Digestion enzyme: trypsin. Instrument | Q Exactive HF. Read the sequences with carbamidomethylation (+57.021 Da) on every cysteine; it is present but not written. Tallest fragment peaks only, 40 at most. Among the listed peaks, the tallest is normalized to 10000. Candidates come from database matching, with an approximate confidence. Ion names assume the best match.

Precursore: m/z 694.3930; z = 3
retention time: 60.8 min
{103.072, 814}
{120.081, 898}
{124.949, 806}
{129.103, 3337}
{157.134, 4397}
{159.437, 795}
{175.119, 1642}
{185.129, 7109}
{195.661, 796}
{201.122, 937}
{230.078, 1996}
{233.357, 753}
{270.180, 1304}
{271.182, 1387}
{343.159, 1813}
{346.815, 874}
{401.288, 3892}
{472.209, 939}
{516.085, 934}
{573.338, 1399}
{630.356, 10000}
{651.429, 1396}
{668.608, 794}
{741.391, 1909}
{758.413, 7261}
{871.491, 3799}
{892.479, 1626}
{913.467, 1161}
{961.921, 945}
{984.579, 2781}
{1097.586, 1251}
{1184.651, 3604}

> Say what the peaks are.
175.12 is y1 +R, 401.29 is y3 +LL, 573.34 is y5 +GD, 630.36 is y6 +G, 758.41 is y7 +Q, 871.49 is y8 +L, 984.58 is y9 +L, 1184.65 is y11 +AE, 892.48 is y16++, 185.13 is b2 +IA, 1097.59 is b10, 741.39 is y7-NH3, 157.13 is a2, 230.08 is internal DN, 343.16 is internal IDN

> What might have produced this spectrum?
  IAIDNLEKAELLQGGDLLR [secure]

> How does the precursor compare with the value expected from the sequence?
Taking 694.3915 as the calculated m/z, the error equals +2.1 ppm.

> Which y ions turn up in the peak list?
y1, y3, y5, y6, y7, y8, y9, y11 and y16.

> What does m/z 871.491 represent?
The signal at m/z 871.491 corresponds to y8, namely the last 8 residues (LQGGDLLR), charge 1+.